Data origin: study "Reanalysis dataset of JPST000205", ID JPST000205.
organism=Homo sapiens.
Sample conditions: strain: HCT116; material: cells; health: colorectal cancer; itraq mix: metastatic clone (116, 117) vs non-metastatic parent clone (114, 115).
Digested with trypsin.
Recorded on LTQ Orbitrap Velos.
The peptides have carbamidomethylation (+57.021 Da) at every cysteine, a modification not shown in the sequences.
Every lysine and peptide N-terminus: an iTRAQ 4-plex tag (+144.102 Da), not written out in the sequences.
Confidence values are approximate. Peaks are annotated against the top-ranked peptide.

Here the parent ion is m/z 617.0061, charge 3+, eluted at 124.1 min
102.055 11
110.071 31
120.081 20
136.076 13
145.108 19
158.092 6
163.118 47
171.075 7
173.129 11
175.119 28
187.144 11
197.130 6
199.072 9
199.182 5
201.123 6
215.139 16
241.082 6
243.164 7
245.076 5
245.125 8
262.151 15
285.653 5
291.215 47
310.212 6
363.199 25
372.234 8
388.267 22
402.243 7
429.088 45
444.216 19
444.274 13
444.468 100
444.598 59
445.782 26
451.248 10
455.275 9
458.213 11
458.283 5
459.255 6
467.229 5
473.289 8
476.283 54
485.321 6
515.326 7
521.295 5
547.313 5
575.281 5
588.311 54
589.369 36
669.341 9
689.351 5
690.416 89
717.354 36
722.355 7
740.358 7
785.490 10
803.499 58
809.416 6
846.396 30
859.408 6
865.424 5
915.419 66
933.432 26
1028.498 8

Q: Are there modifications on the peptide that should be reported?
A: No reportable modification.

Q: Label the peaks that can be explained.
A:
- y(6), 690.416
- b(8)-H2O, 915.419
- y(7), 803.499
- b(5), 588.311
- y(4), 476.283
- y(5), 589.369
- b(6), 717.354
- b(7), 846.396
- y(1), 175.119
- b(8), 933.432
- y(3), 363.199
- cleaved tag, 145.108
- int(LT), 215.139
- y(2), 262.151
- immonium E, 102.055
- int(LT-CO), 187.144
- int(SI-CO), 173.129
- y(7)-H2O, 785.490
- b(4)-H2O, 455.275
- y(2)-NH3, 245.125
- b(9)-H2O, 1028.498
- b(4), 473.289
- b(3), 372.234
- y(4)-NH3, 459.255
- int(LT-H2O), 197.130
- int(SI), 201.123
- y(1)-NH3, 158.092
- int(DE), 245.076

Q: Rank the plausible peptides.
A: GLGTDEESILTLLTSR, probability 99%